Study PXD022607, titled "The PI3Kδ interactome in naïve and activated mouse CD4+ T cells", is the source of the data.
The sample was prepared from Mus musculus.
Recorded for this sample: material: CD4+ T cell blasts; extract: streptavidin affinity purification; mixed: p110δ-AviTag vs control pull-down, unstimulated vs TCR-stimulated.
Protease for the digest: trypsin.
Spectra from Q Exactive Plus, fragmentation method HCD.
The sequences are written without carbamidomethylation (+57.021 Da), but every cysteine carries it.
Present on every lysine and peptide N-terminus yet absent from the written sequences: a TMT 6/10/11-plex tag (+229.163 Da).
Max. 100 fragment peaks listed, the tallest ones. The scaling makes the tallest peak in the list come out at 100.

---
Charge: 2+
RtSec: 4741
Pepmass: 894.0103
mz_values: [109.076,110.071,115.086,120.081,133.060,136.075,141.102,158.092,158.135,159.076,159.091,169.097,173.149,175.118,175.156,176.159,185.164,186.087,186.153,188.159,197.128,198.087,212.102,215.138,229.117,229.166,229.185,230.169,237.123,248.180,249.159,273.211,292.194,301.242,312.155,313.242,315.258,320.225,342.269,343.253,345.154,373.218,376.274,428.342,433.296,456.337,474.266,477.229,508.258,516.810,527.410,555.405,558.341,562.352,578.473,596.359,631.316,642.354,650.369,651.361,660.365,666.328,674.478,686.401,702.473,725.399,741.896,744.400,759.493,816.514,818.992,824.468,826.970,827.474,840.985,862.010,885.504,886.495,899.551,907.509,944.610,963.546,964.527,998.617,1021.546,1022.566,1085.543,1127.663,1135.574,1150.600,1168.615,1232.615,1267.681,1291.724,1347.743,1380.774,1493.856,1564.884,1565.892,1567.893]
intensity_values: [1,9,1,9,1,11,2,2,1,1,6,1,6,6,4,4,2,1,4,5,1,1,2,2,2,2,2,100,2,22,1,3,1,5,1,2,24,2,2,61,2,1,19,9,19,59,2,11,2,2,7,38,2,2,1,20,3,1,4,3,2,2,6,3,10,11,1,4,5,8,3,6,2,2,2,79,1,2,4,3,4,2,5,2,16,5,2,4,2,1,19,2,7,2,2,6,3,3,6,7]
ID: LLVFGGM(ox)VEYGK, 99%
Modified residues: oxidation on M7; Share of listed intensity explained: 74%; Organism: Mus musculus; Precursor neutral mass: 1786.006 Da
Interpreted peaks: 376.274 = y1, 433.296 = y2, 596.359 = y3, 725.399 = y4, 824.468 = y5, 1085.543 = y8, 1232.615 = y9, 343.253 = b1, 456.337 = b2, 555.405 = b3, 702.473 = b4, 759.493 = b5, 816.514 = b6, 963.546 = b7, 907.509 = y6-64, 964.527 = y7-64, 1021.546 = y8-64, 1168.615 = y9-64, 1267.681 = y10-64, 1380.774 = y11-64, 899.551 = b7-64, 998.617 = b8-64, 1127.663 = b9-64, 1347.743 = b11-64, 315.258 = a1, 428.342 = a2, 527.410 = a3, 674.478 = a4, 862.010 = precursor-64(2+), 885.504 = precursor-17(2+), 229.117 = internal VE, 120.081 = immonium F, 136.075 = immonium Y, 230.169 = intact tag